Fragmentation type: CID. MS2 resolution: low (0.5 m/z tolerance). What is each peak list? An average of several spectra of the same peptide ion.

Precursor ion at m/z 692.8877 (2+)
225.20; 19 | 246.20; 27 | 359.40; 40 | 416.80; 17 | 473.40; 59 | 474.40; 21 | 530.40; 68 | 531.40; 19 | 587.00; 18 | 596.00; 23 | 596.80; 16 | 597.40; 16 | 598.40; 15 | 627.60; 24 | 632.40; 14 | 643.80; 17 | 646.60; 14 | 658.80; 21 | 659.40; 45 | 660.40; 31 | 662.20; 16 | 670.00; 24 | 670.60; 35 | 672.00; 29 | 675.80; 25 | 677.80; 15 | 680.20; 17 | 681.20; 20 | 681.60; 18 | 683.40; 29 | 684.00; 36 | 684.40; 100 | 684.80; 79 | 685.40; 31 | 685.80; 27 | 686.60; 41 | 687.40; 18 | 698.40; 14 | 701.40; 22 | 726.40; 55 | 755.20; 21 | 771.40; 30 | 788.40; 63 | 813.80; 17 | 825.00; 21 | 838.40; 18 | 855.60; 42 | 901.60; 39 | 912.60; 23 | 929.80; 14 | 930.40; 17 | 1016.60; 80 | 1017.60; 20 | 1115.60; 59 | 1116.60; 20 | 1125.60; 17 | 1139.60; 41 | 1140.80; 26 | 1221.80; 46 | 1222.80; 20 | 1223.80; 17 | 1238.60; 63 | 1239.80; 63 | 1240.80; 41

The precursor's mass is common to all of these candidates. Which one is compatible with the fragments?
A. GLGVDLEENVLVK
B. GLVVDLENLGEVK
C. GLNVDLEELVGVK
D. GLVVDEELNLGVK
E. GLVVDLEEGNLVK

Answer: E

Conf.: almost certain, 99%
Fragment ions: y9 = 1016.60, y5 = 530.40, y7 = 788.40, b12 = 1238.60, y10 = 1115.60, y4 = 473.40, b7 = 726.40, y6 = 659.40, b8 = 855.60, b11 = 1139.60, y3 = 359.40, y8 = 901.60, parent-H2O 2+ = 684.00, y7-NH3 = 771.40, y2 = 246.20, b9 = 912.60, y4 isotope = 474.40, y9 isotope = 1017.60, y10 isotope = 1116.60, y5 isotope = 531.40, b6 = 597.40